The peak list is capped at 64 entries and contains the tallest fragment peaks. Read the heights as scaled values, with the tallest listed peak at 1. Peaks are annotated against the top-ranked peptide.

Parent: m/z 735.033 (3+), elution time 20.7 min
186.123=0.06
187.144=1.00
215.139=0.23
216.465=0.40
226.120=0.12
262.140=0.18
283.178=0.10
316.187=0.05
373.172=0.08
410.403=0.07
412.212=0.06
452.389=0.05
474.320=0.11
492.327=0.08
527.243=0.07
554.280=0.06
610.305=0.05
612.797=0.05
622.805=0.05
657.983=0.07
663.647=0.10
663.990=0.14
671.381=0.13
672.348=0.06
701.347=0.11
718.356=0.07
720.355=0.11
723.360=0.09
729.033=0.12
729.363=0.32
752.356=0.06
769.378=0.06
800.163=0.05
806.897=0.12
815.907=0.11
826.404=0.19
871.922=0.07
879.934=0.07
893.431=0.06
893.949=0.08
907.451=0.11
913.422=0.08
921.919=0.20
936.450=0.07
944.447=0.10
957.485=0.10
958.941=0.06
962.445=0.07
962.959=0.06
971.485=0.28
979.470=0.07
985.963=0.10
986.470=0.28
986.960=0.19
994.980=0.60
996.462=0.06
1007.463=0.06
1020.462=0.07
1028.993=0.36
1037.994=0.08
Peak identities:
262.14	y2
752.36	y6
554.28	y9(2+)
622.81	y10(2+)
879.93	y14(2+)
944.45	y15(2+)
994.98	y16(2+)
701.35	y17(3+)
215.14	b2
316.19	b3
612.80	b10(2+)
907.45	b15(2+)
971.49	b16(2+)
1028.99	b17(2+)
373.17	y3-NH3
806.90	y13-NH3(2+)
986.47	y16-NH3(2+)
962.96	b16-NH3(2+)
187.14	a2
729.03	parent-H2O(3+)
729.36	parent-NH3(3+)
First choice: TLTEETRQHQARAQYQDK (confident, 99%)
Mods: none | Chemical formula: C91H147N31O33 | Calculated monoisotopic mass: 2202.0778 Da | Bond coverage: 11 of 17 | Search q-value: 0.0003 | From protein: ATPase family AAA domain-containing protein 3A (Atad3a, Q925I1) | Residues: 117-134

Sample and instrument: Taxon: Mus musculus. Sample details: strain: NRAS-mutated mouse melanoma cells; material: cultured melanoma cells; medium: HAM F-12 with 10% fetal bovine serum; extract: anti-ARAF immunoprecipitation, on-bead tryptic digest. Protein cleavage by trypsin. Instrument and fragmentation method: Q Exactive HF-X, HCD.